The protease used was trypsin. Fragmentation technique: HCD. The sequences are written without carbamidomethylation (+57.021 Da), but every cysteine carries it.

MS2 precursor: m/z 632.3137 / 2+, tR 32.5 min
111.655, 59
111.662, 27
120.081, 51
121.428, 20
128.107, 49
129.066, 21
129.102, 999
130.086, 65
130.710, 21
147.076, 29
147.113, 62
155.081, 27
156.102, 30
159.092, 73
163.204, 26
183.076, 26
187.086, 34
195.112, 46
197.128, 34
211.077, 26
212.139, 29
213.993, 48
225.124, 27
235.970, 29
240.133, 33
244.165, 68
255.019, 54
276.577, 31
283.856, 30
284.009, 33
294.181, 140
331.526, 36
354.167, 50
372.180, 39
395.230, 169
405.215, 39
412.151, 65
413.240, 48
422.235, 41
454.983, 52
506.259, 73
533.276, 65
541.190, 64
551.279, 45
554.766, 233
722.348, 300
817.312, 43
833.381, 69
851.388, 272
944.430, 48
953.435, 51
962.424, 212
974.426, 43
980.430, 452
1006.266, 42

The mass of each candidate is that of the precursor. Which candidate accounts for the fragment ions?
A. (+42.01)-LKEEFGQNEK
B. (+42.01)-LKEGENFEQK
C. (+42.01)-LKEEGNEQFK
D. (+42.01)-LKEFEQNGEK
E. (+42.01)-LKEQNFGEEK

Result: C, (+42.01)-LKEEGNEQFK.

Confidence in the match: near certain, 99%
Matched peaks: 120.08 [immonium F], 128.11 [a1], 129.10 [y1-H2O], 130.09 [y1-NH3], 147.11 [y1], 156.10 [b1], 294.18 [y2], 395.23 [b3-H2O], 405.22 [y3-NH3], 413.24 [b3], 422.24 [y3], 533.28 [y4-H2O], 551.28 [y4], 554.77 [y9++], 722.35 [y6], 833.38 [y7-H2O], 851.39 [y7], 962.42 [y8-H2O], 980.43 [y8]